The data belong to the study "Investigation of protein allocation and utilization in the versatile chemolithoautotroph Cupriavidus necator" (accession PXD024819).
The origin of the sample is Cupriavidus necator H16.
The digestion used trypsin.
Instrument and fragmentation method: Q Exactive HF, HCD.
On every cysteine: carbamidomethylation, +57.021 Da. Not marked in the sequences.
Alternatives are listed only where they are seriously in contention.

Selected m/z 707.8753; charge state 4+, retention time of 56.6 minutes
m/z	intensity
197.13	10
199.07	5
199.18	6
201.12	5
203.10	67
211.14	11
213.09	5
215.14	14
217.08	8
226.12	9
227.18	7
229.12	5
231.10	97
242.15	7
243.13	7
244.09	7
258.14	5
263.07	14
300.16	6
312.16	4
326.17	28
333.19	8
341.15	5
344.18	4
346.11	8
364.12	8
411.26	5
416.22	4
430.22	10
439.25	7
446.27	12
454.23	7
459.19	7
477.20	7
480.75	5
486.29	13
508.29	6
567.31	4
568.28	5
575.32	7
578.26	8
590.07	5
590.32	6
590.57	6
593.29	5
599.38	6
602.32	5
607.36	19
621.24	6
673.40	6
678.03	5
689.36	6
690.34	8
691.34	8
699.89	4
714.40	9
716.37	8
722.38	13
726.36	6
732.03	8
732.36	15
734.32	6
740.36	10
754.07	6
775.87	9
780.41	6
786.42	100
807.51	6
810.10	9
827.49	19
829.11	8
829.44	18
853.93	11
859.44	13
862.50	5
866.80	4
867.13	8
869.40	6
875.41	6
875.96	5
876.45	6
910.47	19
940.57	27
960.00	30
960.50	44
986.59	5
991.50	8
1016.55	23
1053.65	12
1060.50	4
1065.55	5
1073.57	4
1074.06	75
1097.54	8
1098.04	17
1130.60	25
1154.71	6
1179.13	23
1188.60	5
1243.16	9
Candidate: TEIGAPIDIVLRPGCYLTHDVGIYR 99%
PTMs: only the fixed ones
Chemical formula: C127H202N34O37S
Theoretical neutral mass: 2827.4691 Da
Bond coverage: 17 of 24
From protein: Amino acid aldolase or racemase (H16_B1211, Q0K1X3)
Location: 263-287
Taxon: Cupriavidus necator
Matched peaks: y20(3+) at 786.42 | b2 at 231.10 | y18(2+) at 1074.06 | a2 at 203.10 | y8 at 960.50 | y16(2+) at 960.00 | b3-18 at 326.17 | y19(2+) at 1130.60 | y20(2+) at 1179.13 | y17(2+) at 1016.55 | y5 at 607.36 | y15(2+) at 910.47 | y22(3+) isotope at 829.44 | int LT at 215.14 | y6 at 722.38 | y7 at 859.44 | int PI at 211.14 | y14(2+) at 853.93 | int LT-18 at 197.13 | y7(2+) at 430.22 | y13(2+) at 775.87 | int GAP at 226.12 | y22(2+) at 1243.16 | y21(3+) at 810.10 | y18(3+) at 716.37 | y23(3+) isotope at 867.13 | y22(3+) at 829.11 | b5-18 at 454.23 | int IGA at 242.15 | int EI at 243.13 | int PIDI at 439.25 | y19(3+) at 754.07 | y4 at 508.29 | int EIG at 300.16 | y5-17 at 590.32 | int ID-28 at 201.12 | y17(3+) at 678.03 | y18-17(2+) at 1065.55 | y8(2+) at 480.75 | b2-18 at 213.09 | int ID at 229.12 | b3 at 344.18 | y9 at 1073.57 | y23(3+) at 866.80